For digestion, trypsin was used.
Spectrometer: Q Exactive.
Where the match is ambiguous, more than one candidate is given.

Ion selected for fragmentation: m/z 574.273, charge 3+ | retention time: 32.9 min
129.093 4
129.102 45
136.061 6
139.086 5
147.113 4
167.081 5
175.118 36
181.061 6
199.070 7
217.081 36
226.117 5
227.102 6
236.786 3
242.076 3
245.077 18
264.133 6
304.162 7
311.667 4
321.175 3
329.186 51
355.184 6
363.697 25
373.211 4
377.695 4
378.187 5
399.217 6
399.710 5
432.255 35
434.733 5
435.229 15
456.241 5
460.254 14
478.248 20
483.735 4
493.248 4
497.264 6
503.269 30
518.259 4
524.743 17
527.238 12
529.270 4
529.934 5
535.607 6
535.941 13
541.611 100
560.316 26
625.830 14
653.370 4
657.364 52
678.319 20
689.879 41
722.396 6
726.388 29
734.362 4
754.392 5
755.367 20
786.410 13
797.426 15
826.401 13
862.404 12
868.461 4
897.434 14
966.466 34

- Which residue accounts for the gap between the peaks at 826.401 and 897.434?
  The spacing comes out at 71.033. That corresponds to alanine (A), residue mass 71.037.

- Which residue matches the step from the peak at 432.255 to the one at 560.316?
  They sit 128.061 apart, and that matches glutamine (Q) (residue mass 128.059).

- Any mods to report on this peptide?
  Yes, specifically phosphorylation on S9.

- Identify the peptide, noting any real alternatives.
  DEKRPEAAS[Phospho]PQKER
Est. probability: 0.99

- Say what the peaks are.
  175.118 y1
217.081 a2
226.117 internal-PQ
227.102 internal-PE
245.077 b2
304.162 y2
329.186 y5++
363.697 y6-H3PO4++
378.187 b6++
399.217 y7-H3PO4++
432.255 y3
434.733 y8-H3PO4++
483.735 b9-H3PO4++
529.270 b4
541.611 p-H3PO4+++
560.316 y4
625.830 y11-H3PO4++
657.364 y5
689.879 y12-H3PO4++
726.388 y6-H3PO4
754.392 y13-H3PO4++
755.367 b6
797.426 y7-H3PO4
826.401 b7
868.461 y8-H3PO4
897.434 b8
966.466 b9-H3PO4

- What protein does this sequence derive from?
  A-kinase anchor protein 5 (Akap5, P24587, Rattus norvegicus), residues 14 to 27.

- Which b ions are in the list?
  b2, b4, b6, b7 and b8.

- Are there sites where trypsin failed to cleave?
  2, on the C-terminal side of K3 and K12.

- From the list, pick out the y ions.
  y1, y2, y3, y4 and y5.